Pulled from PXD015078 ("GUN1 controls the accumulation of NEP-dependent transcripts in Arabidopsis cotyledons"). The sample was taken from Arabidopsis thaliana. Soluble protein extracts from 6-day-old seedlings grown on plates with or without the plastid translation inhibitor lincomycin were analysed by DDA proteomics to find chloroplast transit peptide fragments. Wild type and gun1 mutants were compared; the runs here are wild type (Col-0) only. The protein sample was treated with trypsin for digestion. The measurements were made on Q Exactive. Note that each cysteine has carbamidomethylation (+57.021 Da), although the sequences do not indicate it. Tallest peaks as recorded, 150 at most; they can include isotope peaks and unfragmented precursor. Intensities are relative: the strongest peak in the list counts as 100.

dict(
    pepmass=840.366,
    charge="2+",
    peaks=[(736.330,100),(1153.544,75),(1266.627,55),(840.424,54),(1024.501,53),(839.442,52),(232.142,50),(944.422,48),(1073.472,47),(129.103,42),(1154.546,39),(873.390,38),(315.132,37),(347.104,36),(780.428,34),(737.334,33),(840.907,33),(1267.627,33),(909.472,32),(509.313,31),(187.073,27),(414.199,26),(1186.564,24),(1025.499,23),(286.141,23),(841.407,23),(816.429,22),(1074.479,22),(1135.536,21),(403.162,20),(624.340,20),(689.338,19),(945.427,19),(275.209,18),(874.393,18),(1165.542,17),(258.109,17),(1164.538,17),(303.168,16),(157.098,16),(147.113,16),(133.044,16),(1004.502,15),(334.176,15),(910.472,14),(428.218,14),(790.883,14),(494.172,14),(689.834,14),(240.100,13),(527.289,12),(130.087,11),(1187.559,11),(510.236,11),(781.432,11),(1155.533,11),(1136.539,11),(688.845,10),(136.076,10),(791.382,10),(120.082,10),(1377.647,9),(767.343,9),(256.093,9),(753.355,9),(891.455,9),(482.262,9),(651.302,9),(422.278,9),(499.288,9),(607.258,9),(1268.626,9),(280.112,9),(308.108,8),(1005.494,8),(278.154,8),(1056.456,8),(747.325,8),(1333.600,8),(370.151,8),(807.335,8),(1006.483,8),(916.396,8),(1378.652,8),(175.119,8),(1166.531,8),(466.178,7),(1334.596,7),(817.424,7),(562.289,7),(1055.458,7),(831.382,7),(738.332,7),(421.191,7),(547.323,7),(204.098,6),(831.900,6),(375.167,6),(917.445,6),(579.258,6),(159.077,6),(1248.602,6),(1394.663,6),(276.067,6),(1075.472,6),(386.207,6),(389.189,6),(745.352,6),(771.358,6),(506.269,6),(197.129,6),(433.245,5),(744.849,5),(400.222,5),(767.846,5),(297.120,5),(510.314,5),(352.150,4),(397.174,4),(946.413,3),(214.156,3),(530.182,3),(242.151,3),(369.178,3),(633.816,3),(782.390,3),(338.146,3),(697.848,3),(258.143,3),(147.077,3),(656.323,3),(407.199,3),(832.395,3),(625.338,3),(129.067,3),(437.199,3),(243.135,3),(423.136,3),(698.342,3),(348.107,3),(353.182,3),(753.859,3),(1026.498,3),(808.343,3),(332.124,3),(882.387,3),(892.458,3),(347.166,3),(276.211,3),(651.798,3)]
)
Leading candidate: ADCFIEAHPEYDGR
Confidence: 0.99
Next best: none
Bond coverage: 11 of 13 | Precursor neutral mass: 1678.717 Da | Stretches of unproven order: A1-D2, P9-E10
Fragment ions: 736.33: y6 | 232.14: y2 | 944.42: y8 | 1073.47: y9 | 873.39: y7 | 347.10: b3 | 737.33: y6 13C | 187.07: b2 | 1186.56: y10 | 1074.48: y9 13C | 945.43: y8 13C | 874.39: y7 13C | 133.04: Imm-C(cam) | 494.17: b4 | 1187.56: y10 13C | 510.24: y4 | 136.08: Imm-Y | 120.08: Imm-F | 607.26: b5 | 1056.46: y9-NH3 | 747.33: y12^2+ | 1333.60: y11 | 807.34: b7 | 175.12: y1 | 466.18: a4 | 1334.60: y11 13C | 1055.46: y9-H2O | 738.33: y6 13C2 | 421.19: int. CFI | 159.08: a2 | 338.15: int. EAH | 437.20: y7^2+ | 423.14: int. DCF | 348.11: b3 13C | 808.34: b7 13C | 347.17: y3